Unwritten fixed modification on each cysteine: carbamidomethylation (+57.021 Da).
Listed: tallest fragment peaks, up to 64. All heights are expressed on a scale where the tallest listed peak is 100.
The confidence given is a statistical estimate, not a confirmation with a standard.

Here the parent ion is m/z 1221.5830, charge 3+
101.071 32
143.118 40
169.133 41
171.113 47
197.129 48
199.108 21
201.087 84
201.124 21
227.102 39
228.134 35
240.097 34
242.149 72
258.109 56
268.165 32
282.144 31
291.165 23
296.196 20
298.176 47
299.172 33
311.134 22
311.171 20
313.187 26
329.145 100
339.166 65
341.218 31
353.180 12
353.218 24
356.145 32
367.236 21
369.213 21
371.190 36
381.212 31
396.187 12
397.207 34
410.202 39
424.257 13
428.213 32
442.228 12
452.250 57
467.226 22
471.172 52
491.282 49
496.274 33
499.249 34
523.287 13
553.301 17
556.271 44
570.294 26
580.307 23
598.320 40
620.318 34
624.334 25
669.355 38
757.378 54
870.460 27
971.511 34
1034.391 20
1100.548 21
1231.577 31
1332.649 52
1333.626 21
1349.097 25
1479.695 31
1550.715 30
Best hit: GIAEQVAPVTPEEDGLYDDIAFTMETLHESLGSK
Conf.: confident, 99%
Calculated monoisotopic mass: 3661.7345 Da
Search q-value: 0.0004
Organism: Neurospora crassa
Ion assignments:
ion	m/z
imm Q	101.07
a2	143.12
b2	171.11
b3	242.15
int. VAP	268.17
y3	291.17
int. PVT	298.18
int. QVA	299.17
int. AEQ-H2O	311.13
int. AEQ	329.15
b4-H2O	353.18
int. PEE	356.15
int. APVT	369.21
b4	371.19
int. AEQV	428.21
int. IAEQ	442.23
int. LHES	467.23
int. PEED	471.17
y5	491.28
b5	499.25
b6-H2O	580.31
b6	598.32
y6	620.32
b7	669.36
y7	757.38
y8	870.46
y9	971.51
y10	1100.55
y11	1231.58
y12	1332.65
y24^2	1349.10
y13	1479.70

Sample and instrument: Species of origin: Neurospora crassa. The sample: strain: FGSC 2489; genotype: wild type; medium: Vogel's salts, pre-grown on 2% sucrose; treatment: glucomannodextrins; dose: 2 mM; time: 2 minute. Digestion was done with trypsin. Instrument of acquisition: Q Exactive.